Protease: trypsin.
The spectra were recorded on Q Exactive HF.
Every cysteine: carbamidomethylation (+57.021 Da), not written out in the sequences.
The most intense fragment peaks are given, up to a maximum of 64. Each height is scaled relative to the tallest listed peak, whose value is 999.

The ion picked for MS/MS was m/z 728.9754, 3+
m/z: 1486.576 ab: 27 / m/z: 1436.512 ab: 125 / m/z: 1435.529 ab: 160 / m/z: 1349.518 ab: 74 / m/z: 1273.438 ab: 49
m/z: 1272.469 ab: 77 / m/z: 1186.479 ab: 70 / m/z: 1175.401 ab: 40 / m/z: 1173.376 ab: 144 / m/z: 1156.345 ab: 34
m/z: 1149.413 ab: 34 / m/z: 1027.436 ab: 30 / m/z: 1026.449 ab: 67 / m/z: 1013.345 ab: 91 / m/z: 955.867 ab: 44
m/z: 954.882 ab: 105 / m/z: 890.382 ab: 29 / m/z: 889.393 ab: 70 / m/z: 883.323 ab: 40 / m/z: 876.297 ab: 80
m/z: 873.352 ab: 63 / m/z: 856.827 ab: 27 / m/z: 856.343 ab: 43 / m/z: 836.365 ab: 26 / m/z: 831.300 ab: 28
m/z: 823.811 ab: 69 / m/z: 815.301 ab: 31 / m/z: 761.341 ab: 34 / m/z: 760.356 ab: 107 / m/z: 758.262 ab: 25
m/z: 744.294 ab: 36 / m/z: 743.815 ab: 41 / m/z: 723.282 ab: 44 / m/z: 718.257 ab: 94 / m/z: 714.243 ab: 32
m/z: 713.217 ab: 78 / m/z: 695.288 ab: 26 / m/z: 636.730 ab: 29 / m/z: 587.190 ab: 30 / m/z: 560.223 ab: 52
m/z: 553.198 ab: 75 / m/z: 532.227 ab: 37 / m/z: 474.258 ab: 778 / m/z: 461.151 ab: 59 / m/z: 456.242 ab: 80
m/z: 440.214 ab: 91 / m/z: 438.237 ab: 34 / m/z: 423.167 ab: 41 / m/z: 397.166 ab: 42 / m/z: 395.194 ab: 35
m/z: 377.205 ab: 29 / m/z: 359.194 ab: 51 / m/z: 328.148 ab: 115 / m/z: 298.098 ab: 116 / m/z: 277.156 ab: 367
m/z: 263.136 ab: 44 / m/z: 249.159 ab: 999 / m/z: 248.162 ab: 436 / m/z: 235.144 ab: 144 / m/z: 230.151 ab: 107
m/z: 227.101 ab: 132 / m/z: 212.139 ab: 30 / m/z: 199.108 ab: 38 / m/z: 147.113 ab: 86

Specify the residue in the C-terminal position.
That is lysine (K).

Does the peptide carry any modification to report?
No, none.

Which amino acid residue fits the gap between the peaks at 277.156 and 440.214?
The peaks are 163.058 apart, matching tyrosine (Y) with residue mass 163.063.

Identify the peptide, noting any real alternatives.
  YLYVCHYCHEGNDPETK, probability 99%

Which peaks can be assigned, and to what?
249.159 is a2, 474.258 is y4, 248.162 is y2, 277.156 is b2, 227.101 is int. PE, 298.098 is int. CH, 328.148 is int. PET, 230.151 is y2-H2O, 760.356 is y7, 954.882 is y15(2+), 440.214 is b3, 147.113 is y1, 456.242 is y4-H2O, 1349.518 is y11, 889.393 is y8, 1186.479 is y10, 823.811 is y13(2+), 1026.449 is y9, 873.352 is y14(2+), 359.194 is y3-H2O, 856.343 is b13(2+), 397.166 is int. VCH, 743.815 is y12(2+), 423.167 is int. YVC, 199.108 is int. PE-CO, 815.301 is y13-NH3(2+), 377.205 is y3, 1486.576 is y12, 836.365 is b6

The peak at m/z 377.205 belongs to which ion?
That peak, m/z 377.205, is y3: the last 3 residues (ETK), charge 1+.